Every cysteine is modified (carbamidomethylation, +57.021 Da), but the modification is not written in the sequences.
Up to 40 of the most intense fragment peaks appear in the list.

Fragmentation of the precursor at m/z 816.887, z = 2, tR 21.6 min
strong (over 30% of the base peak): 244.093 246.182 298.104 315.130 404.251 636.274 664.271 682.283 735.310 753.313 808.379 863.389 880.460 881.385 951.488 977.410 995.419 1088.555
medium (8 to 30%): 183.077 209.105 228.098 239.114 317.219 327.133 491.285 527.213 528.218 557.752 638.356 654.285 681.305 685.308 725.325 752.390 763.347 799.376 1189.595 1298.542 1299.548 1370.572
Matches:
  EADQTHAQNFSSAVK, firm
Formula: C68H105N21O26 | Calculated mass: 1631.7540 Da | Intensity explained: 82% | Bond coverage: 10 of 14 | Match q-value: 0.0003 | Protein: Transmembrane protein 201 (TMEM201, Q5SNT2) | Position in protein: 195-209 | Stretches of unproven order: E1-Q4, V14-K15
Annotation: 183.077: b2-H2O | 209.105: int HA | 239.114: int TH | 244.093: int DQ | 246.182: y2 | 298.104: b3-H2O | 315.130: int ADQ | 317.219: y3 | 404.251: y4 | 491.285: y5 | 527.213: b5-H2O | 638.356: y6 | 654.285: a6 | 664.271: b6-H2O | 682.283: b6 | 725.325: a7 | 735.310: b7-H2O | 752.390: y7 | 753.313: b7 | 808.379: precursor-NH3++ | 880.460: y8 | 881.385: b8 | 951.488: y9 | 977.410: b9-H2O | 995.419: b9 | 1088.555: y10 | 1189.595: y11 | 1298.542: b12-H2O | 1299.548: b12-NH3 | 1370.572: b13-NH3

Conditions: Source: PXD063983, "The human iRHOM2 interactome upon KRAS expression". The sample was sourced from Homo sapiens. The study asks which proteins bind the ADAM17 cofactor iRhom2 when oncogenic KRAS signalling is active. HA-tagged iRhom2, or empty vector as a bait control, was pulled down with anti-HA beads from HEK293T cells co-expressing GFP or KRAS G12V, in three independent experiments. Conditions of this sample: material: cells (anti-HA immunoprecipitate); genotype: empty vector; treatment: KRAS G12V expression; medium: DMEM high glucose with 10% FBS; extract: anti-HA pull-down, on-bead tryptic digest. Protein cleavage by trypsin. Fragmentation by HCD; spectra measured on Q Exactive.